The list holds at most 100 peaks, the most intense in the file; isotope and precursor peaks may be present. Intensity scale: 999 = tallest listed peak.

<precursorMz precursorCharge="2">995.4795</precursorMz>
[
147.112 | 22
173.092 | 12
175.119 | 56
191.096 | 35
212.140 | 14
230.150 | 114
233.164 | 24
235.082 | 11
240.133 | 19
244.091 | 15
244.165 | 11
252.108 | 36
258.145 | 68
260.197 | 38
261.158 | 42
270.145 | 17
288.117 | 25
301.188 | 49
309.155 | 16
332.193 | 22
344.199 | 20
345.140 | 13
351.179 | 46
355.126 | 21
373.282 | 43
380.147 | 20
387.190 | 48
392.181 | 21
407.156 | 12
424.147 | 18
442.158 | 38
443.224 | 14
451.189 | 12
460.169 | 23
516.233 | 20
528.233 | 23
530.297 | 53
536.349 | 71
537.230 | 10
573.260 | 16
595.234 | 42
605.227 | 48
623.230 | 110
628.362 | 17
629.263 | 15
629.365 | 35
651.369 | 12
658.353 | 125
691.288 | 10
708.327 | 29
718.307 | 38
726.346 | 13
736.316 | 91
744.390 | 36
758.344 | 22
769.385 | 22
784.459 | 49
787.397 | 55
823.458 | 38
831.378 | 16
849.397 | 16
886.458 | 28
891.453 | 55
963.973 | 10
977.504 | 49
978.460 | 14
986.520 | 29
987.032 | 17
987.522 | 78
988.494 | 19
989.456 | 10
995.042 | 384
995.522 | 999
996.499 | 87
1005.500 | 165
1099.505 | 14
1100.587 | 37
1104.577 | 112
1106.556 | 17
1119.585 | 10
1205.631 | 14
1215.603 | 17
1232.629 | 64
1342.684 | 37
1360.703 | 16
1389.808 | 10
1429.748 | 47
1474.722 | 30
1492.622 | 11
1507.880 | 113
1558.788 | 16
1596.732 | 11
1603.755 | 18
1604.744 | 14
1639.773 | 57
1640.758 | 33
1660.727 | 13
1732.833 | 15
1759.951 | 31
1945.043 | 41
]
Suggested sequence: [Carbamidomethyl]-SLEENQQVNFDVTQGPK (medium, 70%)
Measured neutral mass: 1988.944 Da
Peak identities: 147.112 is y1 | 230.150 is a2 | 240.133 is b2-18 | 244.165 is y2 | 258.145 is b2 | 301.188 is y3 | 387.190 is b3 | 516.233 is b4 | 530.297 is y5 | 629.365 is y6 | 744.390 is y7 | 758.344 is b6 | 891.453 is y8 | 988.494 is y9-17 | 1005.500 is y9 | 1099.505 is b9 | 1104.577 is y10 | 1215.603 is y11-17 | 1232.629 is y11 | 1342.684 is y12-18 | 1360.703 is y12 | 1474.722 is y13 | 1603.755 is y14 | 1604.744 is y14 13C | 1732.833 is y15

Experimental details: The sample was taken from Streptomyces rimosus subsp. rimosus. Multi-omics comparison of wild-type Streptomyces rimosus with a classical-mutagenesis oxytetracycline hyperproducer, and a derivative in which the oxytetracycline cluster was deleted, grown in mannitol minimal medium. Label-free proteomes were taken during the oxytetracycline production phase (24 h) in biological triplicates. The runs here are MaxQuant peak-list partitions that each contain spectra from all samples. Sample details: material: cells. Digestion of the proteins employed trypsin. Data were collected on Q Exactive HF. The software merged each recognised isotope cluster into one peak at charge 1.